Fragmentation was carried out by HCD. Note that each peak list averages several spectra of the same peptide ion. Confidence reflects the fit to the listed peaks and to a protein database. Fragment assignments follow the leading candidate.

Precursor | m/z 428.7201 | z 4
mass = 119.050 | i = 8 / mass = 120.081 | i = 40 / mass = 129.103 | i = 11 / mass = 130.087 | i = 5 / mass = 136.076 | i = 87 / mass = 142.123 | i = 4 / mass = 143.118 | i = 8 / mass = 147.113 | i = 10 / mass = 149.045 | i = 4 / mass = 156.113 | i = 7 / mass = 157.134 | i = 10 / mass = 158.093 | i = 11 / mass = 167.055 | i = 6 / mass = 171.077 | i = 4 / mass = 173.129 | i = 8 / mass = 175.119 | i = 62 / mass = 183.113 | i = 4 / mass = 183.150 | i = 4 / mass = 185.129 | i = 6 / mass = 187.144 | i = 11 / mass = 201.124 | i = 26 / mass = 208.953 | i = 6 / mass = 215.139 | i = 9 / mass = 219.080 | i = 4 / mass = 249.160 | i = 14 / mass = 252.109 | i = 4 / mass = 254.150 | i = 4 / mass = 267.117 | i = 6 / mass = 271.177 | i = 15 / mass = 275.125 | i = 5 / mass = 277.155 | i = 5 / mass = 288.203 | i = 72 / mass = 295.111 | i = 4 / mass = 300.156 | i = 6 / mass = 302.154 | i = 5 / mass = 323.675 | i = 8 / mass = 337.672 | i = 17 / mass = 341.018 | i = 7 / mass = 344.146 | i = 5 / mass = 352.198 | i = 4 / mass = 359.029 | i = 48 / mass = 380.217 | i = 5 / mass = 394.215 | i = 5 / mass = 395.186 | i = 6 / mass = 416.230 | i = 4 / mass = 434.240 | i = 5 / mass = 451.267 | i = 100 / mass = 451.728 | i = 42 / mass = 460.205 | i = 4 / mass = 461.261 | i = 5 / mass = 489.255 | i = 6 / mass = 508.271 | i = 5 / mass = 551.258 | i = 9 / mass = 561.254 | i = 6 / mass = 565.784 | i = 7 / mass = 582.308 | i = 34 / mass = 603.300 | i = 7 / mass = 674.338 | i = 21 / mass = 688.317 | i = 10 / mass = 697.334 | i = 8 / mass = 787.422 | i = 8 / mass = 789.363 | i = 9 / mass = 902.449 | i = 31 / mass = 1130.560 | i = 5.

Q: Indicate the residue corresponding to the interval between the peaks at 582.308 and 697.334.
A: Gap 115.026: aspartate (D), residue mass 115.027.

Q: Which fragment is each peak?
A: y_1 at 175.119 | y_2 at 288.203 | y_3 at 451.267 | y_4 at 582.308 | y_5 at 697.334 | b_2 at 215.139 | b_3 at 352.198 | b_4 at 489.255 | b_5 at 603.300 | b_5(2+) at 302.154 | b_6 at 674.338 | b_6(2+) at 337.672 | b_7 at 787.422 | b_7(2+) at 394.215 | b_8 at 902.449 | b_8(2+) at 451.728 | b_9(2+) at 508.271 | b_10 at 1130.560 | b_10(2+) at 565.784 | y_1-17 at 158.093 | y_2-17 at 271.177 | y_3-17 at 434.240 | a_2 at 187.144 | a_4 at 461.261 | AL-28 internal at 157.134 | AL internal at 185.129 | YL-28 internal at 249.160 | HN internal at 252.109 | MY-28 internal at 267.117 | HH internal at 275.125 | YL internal at 277.155 | MY internal at 295.111 | ALD internal at 300.156 | DLD internal at 344.146 | HHNA internal at 460.205 | imm(Y) at 136.076

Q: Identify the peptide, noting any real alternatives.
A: ITHHNALDLDMYLR
Match confidence: 99%
Also possible: none in contention

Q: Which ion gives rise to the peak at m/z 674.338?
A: m/z 674.338 is due to b_6, that is, the first 6 residues (ITHHNA), charge 1+.

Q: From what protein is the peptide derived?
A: Lysine--tRNA ligase (lysS, P0A8N3), residues 224 to 237 (other genes whose proteins hold it: 1).